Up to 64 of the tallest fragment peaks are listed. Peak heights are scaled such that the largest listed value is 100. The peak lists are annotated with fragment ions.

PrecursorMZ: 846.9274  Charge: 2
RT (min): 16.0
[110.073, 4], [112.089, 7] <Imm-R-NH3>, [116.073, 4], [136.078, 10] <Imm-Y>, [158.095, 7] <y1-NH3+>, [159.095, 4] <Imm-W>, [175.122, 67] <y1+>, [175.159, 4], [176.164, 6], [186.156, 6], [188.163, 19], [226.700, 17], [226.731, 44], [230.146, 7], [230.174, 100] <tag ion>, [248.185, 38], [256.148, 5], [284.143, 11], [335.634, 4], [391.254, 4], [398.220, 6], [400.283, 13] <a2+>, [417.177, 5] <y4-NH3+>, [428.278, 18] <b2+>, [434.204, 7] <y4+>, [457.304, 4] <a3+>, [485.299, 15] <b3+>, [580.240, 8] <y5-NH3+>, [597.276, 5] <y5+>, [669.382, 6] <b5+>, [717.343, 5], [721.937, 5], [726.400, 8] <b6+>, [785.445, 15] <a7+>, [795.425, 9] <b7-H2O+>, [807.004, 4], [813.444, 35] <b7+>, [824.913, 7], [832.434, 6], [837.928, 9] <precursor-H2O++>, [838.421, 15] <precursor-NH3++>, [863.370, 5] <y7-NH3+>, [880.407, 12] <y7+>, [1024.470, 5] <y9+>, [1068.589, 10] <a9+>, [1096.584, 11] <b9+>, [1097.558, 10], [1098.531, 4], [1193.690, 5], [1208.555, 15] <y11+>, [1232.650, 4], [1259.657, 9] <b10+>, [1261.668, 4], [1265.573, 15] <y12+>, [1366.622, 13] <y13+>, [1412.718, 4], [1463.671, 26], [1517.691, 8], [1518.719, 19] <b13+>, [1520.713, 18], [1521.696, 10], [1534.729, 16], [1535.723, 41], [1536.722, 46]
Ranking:
1. (+229.16)-PTGPSGSPWYGSDR (confidence 0.99)
Formula: C72[13C]4H110N19[15N]O24 | Intensity explained: 54% | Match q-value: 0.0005 | Neutral mass: 1691.840 Da | Order taken from the database: P4-S5, P8-W9, G11-D13

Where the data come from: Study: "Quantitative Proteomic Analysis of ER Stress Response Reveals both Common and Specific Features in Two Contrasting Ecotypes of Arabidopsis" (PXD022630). The sample material stems from Arabidopsis thaliana. The sample: material: whole seedlings. Digestion enzyme: trypsin. The peptide ions were fragmented by HCD; the mass spectrometer was Q Exactive.